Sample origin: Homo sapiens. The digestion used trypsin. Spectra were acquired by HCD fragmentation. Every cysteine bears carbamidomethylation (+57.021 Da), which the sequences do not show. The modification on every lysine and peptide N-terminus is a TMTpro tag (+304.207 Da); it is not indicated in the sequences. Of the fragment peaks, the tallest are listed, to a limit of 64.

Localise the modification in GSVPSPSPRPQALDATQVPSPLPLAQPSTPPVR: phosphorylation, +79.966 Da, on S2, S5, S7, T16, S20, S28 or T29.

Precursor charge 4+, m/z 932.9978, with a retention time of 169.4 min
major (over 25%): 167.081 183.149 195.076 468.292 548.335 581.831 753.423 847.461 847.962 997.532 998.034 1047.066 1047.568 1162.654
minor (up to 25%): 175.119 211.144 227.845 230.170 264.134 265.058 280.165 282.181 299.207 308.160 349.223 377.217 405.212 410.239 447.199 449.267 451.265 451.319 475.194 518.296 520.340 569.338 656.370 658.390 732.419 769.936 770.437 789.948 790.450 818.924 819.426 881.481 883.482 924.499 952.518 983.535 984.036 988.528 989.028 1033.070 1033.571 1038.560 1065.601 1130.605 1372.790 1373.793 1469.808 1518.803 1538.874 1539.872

It sits on S20: GSVPSPSPRPQALDATQVPS(ph)PLPLAQPSTPPVR. A modification at S20 accounts for y15^2+ at 818.924, b17^2+ at 997.532 and b18^2+ at 1047.066, whereas one at T16 does not. S20 accounts for y11^2+ at 581.831, y7 at 753.423 and y11 at 1162.654, which S28 cannot do. S20 fits y11^2+ at 581.831, y7 at 753.423 and y11 at 1162.654; the alternative, T29, fails to.

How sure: very strong, 99%
Ions assigned: 175.119 [y1], 468.292 [y4], 569.338 [y5], 656.370 [y6], 753.423 [y7], 377.217 [y7^2+], 881.481 [y8], 952.518 [y9], 1065.601 [y10], 1162.654 [y11], 581.831 [y11^2+], 1372.790 [y13], 818.924 [y15^2+], 449.267 [b2], 548.335 [b3], 732.419 [b5], 789.948 [b13^2+], 847.461 [b14^2+], 997.532 [b17^2+], 1047.066 [b18^2+], 451.265 [y4-NH3], 1538.874 [y15-H3PO4], 769.936 [y15-H3PO4^2+], 924.499 [b16-H2O^2+], 988.528 [b17-H2O^2+], 989.028 [b17-NH3^2+], 1038.560 [b18-NH3^2+], 520.340 [a3], 183.149 [internal PL-CO], 211.144 [internal PL], 265.058 [internal PS(ph)], 282.181 [internal PLA], 410.239 [internal PQAL], 475.194 [internal PS(ph)PL], 770.437 [y15-H3PO4^2+ M+1], 790.450 [b13^2+ M+1], 819.426 [y15^2+ M+1], 847.962 [b14^2+ M+1], 998.034 [b17^2+ M+1], 1047.568 [b18^2+ M+1], 1373.793 [y13 M+1], 1539.872 [y15-H3PO4 M+1]